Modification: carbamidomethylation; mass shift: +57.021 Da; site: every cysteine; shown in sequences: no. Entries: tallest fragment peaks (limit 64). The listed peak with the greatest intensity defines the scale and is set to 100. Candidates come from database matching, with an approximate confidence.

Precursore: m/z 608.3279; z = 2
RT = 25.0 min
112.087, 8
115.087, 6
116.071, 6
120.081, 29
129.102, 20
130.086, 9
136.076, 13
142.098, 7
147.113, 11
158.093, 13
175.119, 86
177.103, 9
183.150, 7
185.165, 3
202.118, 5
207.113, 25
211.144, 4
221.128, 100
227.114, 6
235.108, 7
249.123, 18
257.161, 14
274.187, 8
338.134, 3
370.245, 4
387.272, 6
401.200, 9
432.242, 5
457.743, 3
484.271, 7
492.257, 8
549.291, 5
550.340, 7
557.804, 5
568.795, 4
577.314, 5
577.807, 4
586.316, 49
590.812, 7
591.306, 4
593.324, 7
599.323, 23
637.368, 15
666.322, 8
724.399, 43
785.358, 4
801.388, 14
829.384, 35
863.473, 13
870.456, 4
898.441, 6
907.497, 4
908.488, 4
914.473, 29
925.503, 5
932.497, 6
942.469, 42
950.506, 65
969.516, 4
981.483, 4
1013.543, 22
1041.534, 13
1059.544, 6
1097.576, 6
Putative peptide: TFSRSSYLVR
How sure: confident, 99%
Also possible: none
PTMs: none | Formula: C54H86N16O16 | Monoisotopic mass: 1214.6408 Da | Measured neutral mass: 1214.641 Da
Peak labels:
175.12  y1 +R
274.19  y2 +V
387.27  y3 +L
550.34  y4 +Y
637.37  y5 +S
724.40  y6 +S
484.27  y8(2+) +SR
557.80  y9(2+) +F
249.12  b2 +TF
492.26  b4 +SR
666.32  b6 +SS
829.38  b7 +Y
942.47  b8 +L
1041.53  b9 +V
158.09  y1-NH3
257.16  y2-NH3
370.25  y3-NH3
863.47  y7-NH3
432.24  y7-NH3(2+)
950.51  y8-NH3
1097.58  y9-NH3
549.29  y9-NH3(2+)
221.13  a2
801.39  a7
914.47  a8
1013.54  a9
599.32  precursor-H2O(2+)
207.11  int FS-CO
235.11  int FS
338.13  int SSY
112.09  immonium R-NH3
120.08  immonium F
136.08  immonium Y

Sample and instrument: Experimental condition: run type: standard. The peptide ions were fragmented by HCD. Sample: chemically synthesised peptides.